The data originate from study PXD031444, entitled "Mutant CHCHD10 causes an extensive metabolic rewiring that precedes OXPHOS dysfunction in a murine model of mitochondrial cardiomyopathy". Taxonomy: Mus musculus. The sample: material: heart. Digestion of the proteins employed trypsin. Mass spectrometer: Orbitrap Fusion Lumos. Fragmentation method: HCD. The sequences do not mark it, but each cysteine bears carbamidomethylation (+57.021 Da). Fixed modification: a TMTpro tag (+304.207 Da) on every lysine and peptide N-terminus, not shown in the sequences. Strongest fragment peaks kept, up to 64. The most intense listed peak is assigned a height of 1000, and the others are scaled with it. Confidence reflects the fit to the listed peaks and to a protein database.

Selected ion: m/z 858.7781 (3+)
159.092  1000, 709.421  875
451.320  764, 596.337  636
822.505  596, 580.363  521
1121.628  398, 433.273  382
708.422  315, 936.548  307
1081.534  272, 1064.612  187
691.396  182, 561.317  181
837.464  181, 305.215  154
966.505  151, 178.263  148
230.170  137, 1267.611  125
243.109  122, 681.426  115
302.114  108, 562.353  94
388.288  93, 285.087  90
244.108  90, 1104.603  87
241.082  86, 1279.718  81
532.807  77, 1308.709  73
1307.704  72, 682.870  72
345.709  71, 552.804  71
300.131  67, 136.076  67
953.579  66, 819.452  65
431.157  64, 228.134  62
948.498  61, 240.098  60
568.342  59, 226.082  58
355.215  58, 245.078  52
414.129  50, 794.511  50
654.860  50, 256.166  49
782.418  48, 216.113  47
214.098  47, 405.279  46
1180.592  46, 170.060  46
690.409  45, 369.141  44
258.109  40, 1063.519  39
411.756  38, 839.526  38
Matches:
1. QYLLNQGWWDEEQEK (prob. 0.99)
Mods: only the fixed ones
Formula: C105[13C]14H174N24[15N]4O35
Monoisotopic mass: 2573.3047 Da
Precursor mass error: +3.0 ppm
Intensity explained: 85%
Cleavages seen: 14 of 14
Species: Mus musculus
Measured neutral mass: 2573.312 Da
Annotated peaks: 159.092 -> W immonium; 709.421 -> b3; 451.320 -> y1; 596.337 -> b2; 822.505 -> b4; 580.363 -> y2; 1121.628 -> b7; 433.273 -> b1; 708.422 -> y3; 936.548 -> b5; 1081.534 -> y6; 1064.612 -> b6; 691.396 -> y3-NH3; 837.464 -> y4; 305.215 -> cleaved tag; 966.505 -> y5; 1267.611 -> y7; 243.109 -> int(NQ); 681.426 -> a3; 302.114 -> int(WD); 562.353 -> y2-H2O; 244.108 -> int(GW); 1104.603 -> b7-NH3; 1279.718 -> a8; 1308.709 -> b8 isotope; 1307.704 -> b8; 345.709 -> y3-H2O^2+; 300.131 -> int(NQG); 136.076 -> Y immonium; 819.452 -> y4-H2O; 431.157 -> int(WDE); 228.134 -> int(LN); 948.498 -> y5-H2O; 240.098 -> int(EQ-H2O); 568.342 -> a2; 245.078 -> int(DE); 794.511 -> a4; 216.113 -> int(GW-CO); 405.279 -> a1; 690.409 -> y3-H2O; 258.109 -> int(EQ); 1063.519 -> y6-H2O